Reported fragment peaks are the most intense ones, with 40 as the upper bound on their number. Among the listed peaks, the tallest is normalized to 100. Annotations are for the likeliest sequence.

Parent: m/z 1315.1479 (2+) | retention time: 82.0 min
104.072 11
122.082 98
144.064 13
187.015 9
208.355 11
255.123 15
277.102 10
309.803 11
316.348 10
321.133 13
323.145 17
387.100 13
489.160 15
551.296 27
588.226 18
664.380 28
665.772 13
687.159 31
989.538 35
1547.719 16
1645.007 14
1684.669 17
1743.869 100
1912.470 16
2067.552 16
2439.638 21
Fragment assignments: 551.296 (y4); 664.380 (y5); 989.538 (y8); 489.160 (b5); 588.226 (b6)
Plausible peptides: {"DSGNDVVAQPVTQNTNPEVITFQR": "probable"}
Mods: none
Elemental formula: C111H177N33O41
Theoretical neutral mass: 2628.2780 Da
Intensity explained: 20%
Cleavages seen: 5 of 23
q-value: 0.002
Protein: 60S ribosomal protein L13 (GSPATT00003160001, A0BIU7)
Residues: 138-161
Neutral mass: 2628.281 Da

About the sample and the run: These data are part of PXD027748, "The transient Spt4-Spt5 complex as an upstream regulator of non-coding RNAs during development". Sampled organism(s): Paramecium tetraurelia. Experimental condition: material: whole-cell extract; time: beginning of sexual cycle (meiosis); medium: WGP medium, then starved; extract: anti-FLAG immunoprecipitate. Protease used: trypsin. Note that the instrument was Q Exactive.